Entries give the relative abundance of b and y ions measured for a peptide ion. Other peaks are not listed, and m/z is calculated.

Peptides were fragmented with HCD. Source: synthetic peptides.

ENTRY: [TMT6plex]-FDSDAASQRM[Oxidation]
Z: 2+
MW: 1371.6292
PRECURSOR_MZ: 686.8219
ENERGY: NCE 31
166.053 = 11 [y_1+]
377.239 = 11 [b_1+]
492.266 = 56 [b_2+]
604.299 = 44 [b_9++]
679.319 = 89 [y_6+]
694.325 = 100 [b_4+]
765.362 = 11 [b_5+]
836.399 = 22 [b_6+]
881.378 = 11 [y_8+]

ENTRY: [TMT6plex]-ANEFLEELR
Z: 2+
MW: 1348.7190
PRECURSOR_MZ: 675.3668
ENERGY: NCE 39
175.119 = 61 [y_1+]
288.203 = 100 [y_2+]
301.207 = 21 [b_1+]
415.250 = 14 [b_2+]
417.246 = 25 [y_3+]
544.293 = 44 [b_3+]
546.288 = 5 [y_4+]
659.372 = 7 [y_5+]
691.361 = 53 [b_4+]
804.445 = 36 [b_5+]
806.441 = 18 [y_6+]
933.488 = 41 [b_6+]
935.483 = 5 [y_7+]
1049.526 = 17 [y_8+]
1062.531 = 40 [b_7+]

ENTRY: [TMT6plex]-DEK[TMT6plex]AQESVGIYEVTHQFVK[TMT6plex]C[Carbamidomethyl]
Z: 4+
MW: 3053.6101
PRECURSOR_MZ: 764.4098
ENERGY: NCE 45
179.048 = 10 [y_1+]
345.197 = 38 [b_1+]
416.252 = 9 [b_3++]
451.771 = 10 [b_4++]
474.240 = 11 [b_2+]
515.800 = 22 [b_5++]
536.306 = 36 [y_2+]
580.322 = 41 [b_6++]
623.838 = 59 [b_7++]
624.342 = 52 [y_8++]
635.375 = 18 [y_3+]
673.372 = 25 [b_8++]
701.883 = 100 [b_9++]
758.425 = 18 [b_10++]
782.443 = 19 [y_4+]
831.498 = 4 [b_3+]
839.956 = 5 [b_11++]
840.444 = 5 [b_18+++]
902.535 = 2 [b_4+]
904.478 = 4 [b_12++]
904.982 = 9 [y_13++]
910.502 = 7 [y_5+]
1159.636 = 2 [b_6+]
1402.758 = 2 [b_9+]

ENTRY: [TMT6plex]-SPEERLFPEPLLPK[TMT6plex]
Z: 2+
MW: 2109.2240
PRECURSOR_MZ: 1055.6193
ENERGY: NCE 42
317.202 = 28 [b_1+]
376.276 = 27 [y_1+]
473.328 = 100 [y_2+]
543.298 = 9 [b_3+]
544.801 = 3 [b_7++]
586.413 = 8 [y_3+]
593.327 = 2 [b_8++]
657.848 = 7 [b_9++]
672.340 = 9 [b_4+]
706.375 = 10 [b_10++]
719.953 = 2 [y_10++]
762.917 = 5 [b_11++]
796.549 = 8 [y_5+]
819.459 = 1 [b_12++]
828.441 = 8 [b_5+]
897.522 = 3 [y_13++]
941.525 = 2 [b_6+]
1022.645 = 3 [y_7+]
1088.594 = 3 [b_7+]
1314.689 = 5 [b_9+]
1524.826 = 2 [b_11+]

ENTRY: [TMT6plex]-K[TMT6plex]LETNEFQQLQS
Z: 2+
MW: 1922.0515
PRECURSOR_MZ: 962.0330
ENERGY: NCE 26
234.108 = 8 [y_2+]
347.193 = 4 [y_3+]
475.251 = 4 [y_4+]
587.348 = 9 [b_6++]
587.428 = 5 [b_1+]
603.310 = 2 [y_5+]
660.882 = 12 [b_7++]
700.512 = 3 [b_2+]
724.911 = 40 [b_8++]
788.940 = 100 [b_9++]
829.555 = 6 [b_3+]
845.482 = 53 [b_10++]
909.512 = 37 [b_11++]
1044.645 = 3 [b_5+]
1173.688 = 8 [b_6+]
1320.756 = 9 [b_7+]
1448.815 = 8 [b_8+]
1576.874 = 4 [b_9+]

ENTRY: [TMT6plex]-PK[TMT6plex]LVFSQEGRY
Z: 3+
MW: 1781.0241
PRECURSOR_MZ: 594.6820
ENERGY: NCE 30
182.081 = 19 [y_1+]
342.744 = 19 [b_2++]
395.204 = 52 [y_3+]
399.286 = 52 [b_3++]
448.820 = 100 [b_4++]
522.354 = 38 [b_5++]
524.246 = 6 [y_4+]
565.871 = 19 [b_6++]
629.900 = 19 [b_7++]
652.305 = 4 [y_5+]
694.421 = 64 [b_8++]
722.932 = 10 [b_9++]
739.337 = 16 [y_6+]
886.405 = 37 [y_7+]
985.474 = 9 [y_8+]
1098.558 = 7 [y_9+]

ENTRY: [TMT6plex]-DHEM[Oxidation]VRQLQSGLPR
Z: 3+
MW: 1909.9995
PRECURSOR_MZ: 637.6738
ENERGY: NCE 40
175.119 = 81 [y_1+]
241.632 = 12 [b_2++]
272.172 = 46 [y_2+]
306.153 = 54 [b_3++]
345.197 = 100 [b_1+]
379.671 = 28 [b_4++]
385.256 = 6 [y_3+]
442.277 = 23 [y_4+]
482.256 = 57 [b_2+]
507.255 = 9 [b_6++]
527.809 = 9 [y_9++]
529.309 = 46 [y_5+]
577.344 = 30 [y_10++]
611.299 = 58 [b_3+]
627.827 = 6 [b_8++]
650.861 = 4 [y_11++]
657.368 = 57 [y_6+]
715.383 = 7 [y_12++]
763.883 = 17 [b_11++]
770.452 = 48 [y_7+]
783.912 = 7 [y_13++]
820.425 = 6 [b_12++]
898.510 = 54 [y_8+]

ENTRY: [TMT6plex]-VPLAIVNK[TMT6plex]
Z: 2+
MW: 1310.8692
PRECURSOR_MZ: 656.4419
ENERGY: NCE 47
329.239 = 100 [b_1+]
376.276 = 43 [y_1+]
426.291 = 10 [b_2+]
490.319 = 42 [y_2+]
539.375 = 14 [b_3+]
589.387 = 30 [y_3+]
610.413 = 17 [b_4+]
702.471 = 10 [y_4+]
723.497 = 4 [b_5+]
773.508 = 7 [y_5+]
886.592 = 3 [y_6+]
983.645 = 5 [y_7+]

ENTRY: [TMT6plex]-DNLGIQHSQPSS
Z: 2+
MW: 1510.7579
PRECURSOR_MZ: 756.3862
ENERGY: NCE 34
193.082 = 15 [y_2+]
290.135 = 57 [y_3+]
345.197 = 17 [b_1+]
418.193 = 4 [y_4+]
459.240 = 10 [b_2+]
504.277 = 52 [b_7++]
547.793 = 74 [b_8++]
572.324 = 14 [b_3+]
611.823 = 53 [b_9++]
629.346 = 60 [b_4+]
642.284 = 7 [y_6+]
660.349 = 5 [b_10++]
703.865 = 3 [b_11++]
742.430 = 63 [b_5+]
870.488 = 100 [b_6+]
940.448 = 1 [y_9+]
1007.547 = 13 [b_7+]
1094.579 = 9 [b_8+]
1167.575 = 2 [y_11+]
1222.638 = 9 [b_9+]

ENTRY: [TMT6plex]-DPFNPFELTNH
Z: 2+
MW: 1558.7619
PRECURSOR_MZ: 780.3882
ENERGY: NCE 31
156.077 = 97 [y_1+]
270.120 = 53 [y_2+]
345.197 = 66 [b_1+]
371.167 = 33 [y_3+]
442.250 = 3 [b_2+]
484.251 = 21 [y_4+]
589.318 = 15 [b_3+]
613.294 = 8 [y_5+]
703.361 = 100 [b_4+]
760.362 = 2 [y_6+]
800.414 = 5 [b_5+]
857.415 = 11 [y_7+]
947.482 = 16 [b_6+]
971.458 = 2 [y_8+]
1076.525 = 40 [b_7+]
1189.609 = 20 [b_8+]
1215.579 = 9 [y_10+]
1290.657 = 14 [b_9+]
1404.700 = 16 [b_10+]

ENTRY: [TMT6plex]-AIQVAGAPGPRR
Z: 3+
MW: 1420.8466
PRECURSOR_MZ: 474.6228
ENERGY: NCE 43
175.119 = 36 [y_1+]
214.640 = 2 [y_3++]
243.151 = 3 [y_4++]
291.677 = 29 [y_5++]
301.207 = 39 [b_1+]
327.196 = 4 [y_6++]
355.706 = 4 [y_7++]
414.291 = 68 [b_2+]
428.273 = 3 [y_3+]
440.759 = 2 [y_9++]
485.294 = 4 [y_4+]
504.789 = 3 [y_10++]
542.350 = 100 [b_3+]
561.331 = 3 [y_11++]
582.347 = 15 [y_5+]
641.418 = 29 [b_4+]
653.384 = 1 [y_6+]
710.406 = 6 [y_7+]
712.456 = 8 [b_5+]
769.477 = 13 [b_6+]
781.443 = 6 [y_8+]
840.514 = 2 [b_7+]
880.511 = 2 [y_9+]